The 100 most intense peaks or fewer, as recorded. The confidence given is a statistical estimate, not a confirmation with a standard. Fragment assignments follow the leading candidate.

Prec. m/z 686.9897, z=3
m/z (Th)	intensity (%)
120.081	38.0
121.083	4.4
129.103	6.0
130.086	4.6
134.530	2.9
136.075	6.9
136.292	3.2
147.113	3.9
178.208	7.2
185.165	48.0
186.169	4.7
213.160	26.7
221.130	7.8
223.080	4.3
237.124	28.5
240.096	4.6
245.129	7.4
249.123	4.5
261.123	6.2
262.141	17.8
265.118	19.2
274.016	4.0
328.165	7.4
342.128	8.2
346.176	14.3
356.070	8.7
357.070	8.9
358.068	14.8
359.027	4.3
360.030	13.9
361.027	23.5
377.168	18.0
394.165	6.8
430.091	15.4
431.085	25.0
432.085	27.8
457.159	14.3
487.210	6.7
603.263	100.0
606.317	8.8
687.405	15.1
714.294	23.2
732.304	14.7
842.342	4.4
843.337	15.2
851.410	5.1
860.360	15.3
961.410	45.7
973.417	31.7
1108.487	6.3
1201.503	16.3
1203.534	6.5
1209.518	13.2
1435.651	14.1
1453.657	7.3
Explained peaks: 147.11 [y1], 262.14 [y2], 377.17 [y3], 603.26 [y5], 732.30 [y6], 860.36 [y7], 961.41 [y8], 1108.49 [y9], 1209.52 [y10], 1453.66 [y12], 213.16 [b2], 606.32 [b5], 129.10 [y1-H2O], 130.09 [y1-NH3], 714.29 [y6-H2O], 842.34 [y7-H2O], 843.34 [y7-NH3], 1435.65 [y12-H2O], 185.17 [a2], 221.13 [int(FT-CO)], 237.12 [int(TY-CO)], 245.13 [int(PF)], 249.12 [int(FT)], 265.12 [int(TY)], 328.17 [int(PFT-H2O)], 342.13 [int(PED)], 346.18 [int(PFT)], 394.17 [int(TYE)], 457.16 [int(PEDD)], 120.08 [immonium F], 136.08 [immonium Y], 121.08 [immonium F 13C], 186.17 [a2 13C]
Proposed peptide: LVTYEPFTFTQEPEDDK (confidence 99%)
Mods: none
Elemental formula: C94H135N19O33
Precursor mass error: +0.1 ppm
Share of listed intensity explained: 69%
Bonds covered: 11 of 16
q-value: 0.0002
Organism: Trichoplusia ni
Neutral mass: 2057.947 Da
Order taken from the database: L1-V2, T3-E5, P6-F7, P13-E14

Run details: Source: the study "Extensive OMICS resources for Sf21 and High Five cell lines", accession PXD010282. Species in the dataset: Spodoptera frugiperda and Trichoplusia ni. Sample details: strain: High Five; material: cells; extract: tryptic peptides, high pH reversed-phase prefractionated; method: MaxQuant Andromeda peak list, HCD FTMS. Digestion enzyme: trypsin. Processing: isotope clusters collapsed and converted to charge 1; other peaks left as measured.